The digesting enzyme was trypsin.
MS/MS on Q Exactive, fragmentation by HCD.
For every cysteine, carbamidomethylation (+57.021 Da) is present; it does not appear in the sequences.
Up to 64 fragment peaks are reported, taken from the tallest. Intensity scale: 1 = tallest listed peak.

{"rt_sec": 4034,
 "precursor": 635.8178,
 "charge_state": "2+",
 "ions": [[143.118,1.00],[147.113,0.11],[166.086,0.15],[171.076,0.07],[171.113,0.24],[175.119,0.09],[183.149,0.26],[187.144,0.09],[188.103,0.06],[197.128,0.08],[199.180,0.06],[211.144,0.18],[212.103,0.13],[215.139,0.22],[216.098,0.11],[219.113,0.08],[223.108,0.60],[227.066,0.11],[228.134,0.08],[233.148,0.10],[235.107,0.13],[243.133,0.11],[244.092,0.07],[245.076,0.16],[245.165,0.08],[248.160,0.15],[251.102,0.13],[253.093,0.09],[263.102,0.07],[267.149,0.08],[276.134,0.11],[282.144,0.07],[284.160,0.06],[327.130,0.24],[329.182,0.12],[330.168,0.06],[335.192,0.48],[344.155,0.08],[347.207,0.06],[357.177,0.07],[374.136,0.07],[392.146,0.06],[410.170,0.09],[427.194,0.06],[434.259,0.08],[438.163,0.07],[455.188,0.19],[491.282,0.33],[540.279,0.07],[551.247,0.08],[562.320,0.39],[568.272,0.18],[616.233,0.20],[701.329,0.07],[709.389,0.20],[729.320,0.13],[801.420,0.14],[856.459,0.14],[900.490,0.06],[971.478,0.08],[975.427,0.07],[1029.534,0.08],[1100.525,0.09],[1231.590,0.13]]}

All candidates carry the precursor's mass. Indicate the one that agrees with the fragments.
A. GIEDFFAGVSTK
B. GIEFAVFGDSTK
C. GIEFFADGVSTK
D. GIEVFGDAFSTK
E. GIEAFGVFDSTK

GIEDFFAGVSTK, candidate A.

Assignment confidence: confident, 99%
Peaks accounted for: {"y1": 147.113, "y2": 248.160, "y3": 335.192, "y4": 434.259, "y5": 491.282, "y6": 562.320, "y7": 709.389, "y8": 856.459, "y9": 971.478, "y10": 1100.525, "b2": 171.113, "b3-H2O": 282.144, "a2": 143.118, "internal-AGV": 228.134, "internal-FAG": 276.134, "internal-EDF-H2O": 374.136, "internal-EDF": 392.146, "internal-DFF": 410.170}